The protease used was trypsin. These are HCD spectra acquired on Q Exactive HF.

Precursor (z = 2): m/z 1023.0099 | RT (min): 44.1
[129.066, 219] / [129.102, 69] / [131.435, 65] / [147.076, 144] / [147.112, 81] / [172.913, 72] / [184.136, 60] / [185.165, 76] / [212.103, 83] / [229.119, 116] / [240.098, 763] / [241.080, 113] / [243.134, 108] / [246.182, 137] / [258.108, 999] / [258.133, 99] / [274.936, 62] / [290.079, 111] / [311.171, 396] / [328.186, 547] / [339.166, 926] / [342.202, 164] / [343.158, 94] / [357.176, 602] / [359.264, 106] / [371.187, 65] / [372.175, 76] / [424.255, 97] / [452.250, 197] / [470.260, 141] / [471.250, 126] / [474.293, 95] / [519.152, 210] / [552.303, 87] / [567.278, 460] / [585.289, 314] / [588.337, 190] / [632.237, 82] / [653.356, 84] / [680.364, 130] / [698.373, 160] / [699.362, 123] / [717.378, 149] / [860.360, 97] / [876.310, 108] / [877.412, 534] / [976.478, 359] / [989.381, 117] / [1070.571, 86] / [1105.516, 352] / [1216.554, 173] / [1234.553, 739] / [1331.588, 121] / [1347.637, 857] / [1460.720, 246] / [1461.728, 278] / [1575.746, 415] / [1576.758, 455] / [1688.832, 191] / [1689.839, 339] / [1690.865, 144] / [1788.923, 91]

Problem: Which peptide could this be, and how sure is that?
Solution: EQVLDILEEVC(cam)ENDIVK
Chance of being right: 0.99
Not ruled out: none found

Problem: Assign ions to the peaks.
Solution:
- 129.102: y1-H2O
- 147.112: y1
- 229.119: int LD
- 240.098: b2-H2O
- 241.080: b2-NH3
- 243.134: int LE
- 246.182: y2
- 258.108: b2
- 290.079: int C(cam)E
- 328.186: int VLD
- 339.166: b3-H2O
- 342.202: int LDI
- 343.158: int NDI
- 357.176: b3
- 359.264: y3
- 372.175: int LEE
- 452.250: b4-H2O
- 470.260: b4
- 474.293: y4
- 519.152: int C(cam)END
- 567.278: b5-H2O
- 585.289: b5
- 588.337: y5
- 680.364: b6-H2O
- 698.373: b6
- 699.362: y6-H2O
- 717.378: y6
- 877.412: y7
- 976.478: y8
- 1105.516: y9
- 1216.554: y10-H2O
- 1234.553: y10
- 1347.637: y11
- 1460.720: y12
- 1461.728: y12 13C
- 1575.746: y13
- 1576.758: y13 13C
- 1688.832: y14
- 1689.839: y14 13C

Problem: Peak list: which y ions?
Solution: y1, y2, y3, y4, y5, y6, y7, y8, y9, y10, y11, y12, y13 and y14.